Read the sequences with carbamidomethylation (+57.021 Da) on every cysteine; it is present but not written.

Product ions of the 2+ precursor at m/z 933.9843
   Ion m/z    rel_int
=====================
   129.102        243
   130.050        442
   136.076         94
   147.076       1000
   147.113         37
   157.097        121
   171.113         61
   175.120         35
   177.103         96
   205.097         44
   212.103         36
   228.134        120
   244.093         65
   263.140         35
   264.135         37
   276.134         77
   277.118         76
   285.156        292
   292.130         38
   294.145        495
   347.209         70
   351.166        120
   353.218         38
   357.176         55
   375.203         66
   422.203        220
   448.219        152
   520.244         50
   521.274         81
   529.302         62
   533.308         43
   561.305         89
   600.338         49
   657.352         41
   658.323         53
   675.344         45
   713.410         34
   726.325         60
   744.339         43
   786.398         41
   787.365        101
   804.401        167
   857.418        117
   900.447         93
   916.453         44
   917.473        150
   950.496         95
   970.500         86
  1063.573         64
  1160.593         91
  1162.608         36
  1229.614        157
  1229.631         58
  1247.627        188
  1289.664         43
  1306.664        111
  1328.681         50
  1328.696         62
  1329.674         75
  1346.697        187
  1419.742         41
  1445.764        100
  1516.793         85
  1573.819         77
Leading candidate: GVQYLNEIKDSVVAGFQ, 99%
Mods: none
Formula: C84H131N21O27
Matched intensity: 83%
Bonds covered: 14 of 16
Measured neutral mass: 1865.954 Da
Marked peaks:
a2	129.102
y1-NH3	130.050
imm. Y	136.076
y1	147.076
b2	157.097
int(VA)	171.113
int(GF-CO)	177.103
int(GF)	205.097
int(VQ)	228.134
int(NE)	244.093
int(QY-CO)	264.135
y2-H2O	276.134
y2-NH3	277.118
b3	285.156
int(QY)	292.130
y2	294.145
y3	351.166
int(LNE)	357.176
int(VAGF)	375.203
y4	422.203
b4	448.219
int(YLNE)	520.244
y5	521.274
a5	533.308
b5	561.305
b6-NH3	658.323
b6	675.344
b7-NH3	787.365
b8-NH3	900.447
b8	917.473
y9	950.496
y10	1063.573
b10	1160.593
b11-H2O	1229.614
b11	1247.627
y12	1306.664
b12-H2O	1328.681
b12-NH3	1329.674
b12	1346.697
y13	1419.742
b13	1445.764
b14	1516.793
b15	1573.819

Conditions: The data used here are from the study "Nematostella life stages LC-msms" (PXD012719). Origin (species): Nematostella vectensis. Cleavage enzyme: trypsin. The peptides were measured on Q Exactive. Peaks come from MaxQuant's processed lists, in which most multiply charged fragments are given as 1+.